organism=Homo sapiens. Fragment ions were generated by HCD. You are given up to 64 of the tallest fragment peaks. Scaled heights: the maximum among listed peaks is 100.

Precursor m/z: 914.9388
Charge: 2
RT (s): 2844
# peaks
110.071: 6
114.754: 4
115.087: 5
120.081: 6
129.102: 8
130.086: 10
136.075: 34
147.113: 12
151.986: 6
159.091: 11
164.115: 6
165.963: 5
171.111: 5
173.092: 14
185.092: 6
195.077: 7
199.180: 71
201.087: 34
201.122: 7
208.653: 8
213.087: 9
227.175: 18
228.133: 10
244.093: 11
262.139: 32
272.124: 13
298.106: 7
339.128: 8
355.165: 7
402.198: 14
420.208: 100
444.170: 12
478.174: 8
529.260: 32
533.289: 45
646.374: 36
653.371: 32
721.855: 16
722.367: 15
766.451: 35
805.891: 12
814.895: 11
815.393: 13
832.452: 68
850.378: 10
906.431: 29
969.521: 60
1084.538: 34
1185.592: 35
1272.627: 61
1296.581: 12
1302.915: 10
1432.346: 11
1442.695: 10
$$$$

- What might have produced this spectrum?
    AEADGLSTN(+0.98)HWLIGTDK (99%)

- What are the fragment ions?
  y1 (147.11), y2 (262.14), y4 (420.21), y5 (533.29), y6 (646.37), y7 (832.45), y8 (969.52), y9 (1084.54), y10 (1185.59), y11 (1272.63), y13++ (721.86), y15++ (814.90), b2 (201.09), b3 (272.12), b5 (444.17), b12 (1296.58), y1-H2O (129.10), y1-NH3 (130.09), y4-H2O (402.20), y15-H2O++ (805.89), a2 (173.09), p-NH3++ (906.43), internal-GL (171.11), internal-LI-CO (199.18), internal-LS (201.12), internal-LI (227.18), internal-ADG (244.09), imm. H (110.07), imm. W (159.09), y15++ isotope (815.39)

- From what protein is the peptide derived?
  N-acetyl-D-glucosamine kinase (NAGK, Q9UJ70), residues 28 to 44.

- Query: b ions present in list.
  b2, b3, b5 and b12.